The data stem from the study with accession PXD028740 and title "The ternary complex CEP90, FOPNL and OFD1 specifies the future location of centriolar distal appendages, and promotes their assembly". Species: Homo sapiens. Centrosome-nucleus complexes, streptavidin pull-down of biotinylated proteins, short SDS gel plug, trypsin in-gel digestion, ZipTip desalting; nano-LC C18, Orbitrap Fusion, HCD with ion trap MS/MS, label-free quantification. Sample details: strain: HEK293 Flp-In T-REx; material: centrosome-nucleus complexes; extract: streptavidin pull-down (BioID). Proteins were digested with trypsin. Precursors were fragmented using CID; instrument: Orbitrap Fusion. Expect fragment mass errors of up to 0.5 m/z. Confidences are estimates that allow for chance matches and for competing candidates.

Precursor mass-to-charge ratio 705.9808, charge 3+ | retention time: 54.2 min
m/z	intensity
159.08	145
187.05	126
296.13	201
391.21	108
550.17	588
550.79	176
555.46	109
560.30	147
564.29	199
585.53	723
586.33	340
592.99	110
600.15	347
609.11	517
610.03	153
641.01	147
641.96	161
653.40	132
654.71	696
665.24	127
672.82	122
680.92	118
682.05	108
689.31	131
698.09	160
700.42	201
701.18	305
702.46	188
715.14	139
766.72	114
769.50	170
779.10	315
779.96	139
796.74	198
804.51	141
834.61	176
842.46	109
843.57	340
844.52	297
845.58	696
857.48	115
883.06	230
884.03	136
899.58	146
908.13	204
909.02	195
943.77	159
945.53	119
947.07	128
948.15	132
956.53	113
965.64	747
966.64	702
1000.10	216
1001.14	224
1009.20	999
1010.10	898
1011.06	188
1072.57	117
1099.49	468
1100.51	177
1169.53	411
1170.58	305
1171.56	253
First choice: VSDEEEEEPPFYHHPFK [0.99]
PTMs: none
Elemental formula: C97H130N22O32
Mass error: -0.7 ppm
Protein match: Protein SON (SON, P18583)
Position in protein: 2128-2144
Labelled peaks: y3 +PFK 391.21, y5 +HH 665.24, y8 +PFY 1072.57, y9 +P 1169.53, y9^2+ 585.53, y12^2+ +EEE 779.10, y13^2+ +E 843.57, y14^2+ +E 908.13, y15^2+ +D 965.64, y16^2+ +S 1009.20, b2 +VS 187.05, b5 +DEE 560.30, b6 +E 689.31, y16-H2O^2+ 1000.10, a2 159.08, y9 isotope 1170.58